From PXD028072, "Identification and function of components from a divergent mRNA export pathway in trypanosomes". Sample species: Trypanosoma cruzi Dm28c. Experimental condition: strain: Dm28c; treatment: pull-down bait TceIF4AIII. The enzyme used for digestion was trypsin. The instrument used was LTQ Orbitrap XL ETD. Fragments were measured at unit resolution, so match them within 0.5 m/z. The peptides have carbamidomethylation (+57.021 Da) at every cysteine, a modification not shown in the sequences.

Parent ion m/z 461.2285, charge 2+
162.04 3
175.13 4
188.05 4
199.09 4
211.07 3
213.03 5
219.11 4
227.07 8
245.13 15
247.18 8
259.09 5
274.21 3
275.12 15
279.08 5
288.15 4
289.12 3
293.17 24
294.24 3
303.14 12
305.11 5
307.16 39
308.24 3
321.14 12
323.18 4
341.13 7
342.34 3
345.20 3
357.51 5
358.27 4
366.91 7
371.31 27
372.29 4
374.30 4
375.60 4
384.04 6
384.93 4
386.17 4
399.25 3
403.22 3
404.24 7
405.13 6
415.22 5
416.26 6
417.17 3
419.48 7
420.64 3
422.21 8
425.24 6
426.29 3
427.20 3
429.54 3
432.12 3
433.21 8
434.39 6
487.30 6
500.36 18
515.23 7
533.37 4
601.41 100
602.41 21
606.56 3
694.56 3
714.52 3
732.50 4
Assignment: (ac)-FMTEPVR - strong, 85%; else other - very weak, 15%
Mods: acetylation on the N-terminus
Chemical formula: C41H64N10O12S
Monoisotopic mass: 920.4426 Da
Intensity explained: 47%
Cleavages seen: 6 of 6
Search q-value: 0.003
Organism: Trypanosoma cruzi
Precursor neutral mass: 920.442 Da
Order taken from the database: none
Matched peaks:
y_1 175.13
y_2 274.21
a_2 293.17
b_2-18 303.14
b_2 321.14
y_3 371.31
y_3 13C 372.29
b_3-18 404.24
b_3 422.21
y_4 500.36
y_5 601.41
y_5 13C 602.41
y_6-18 714.52
y_6 732.50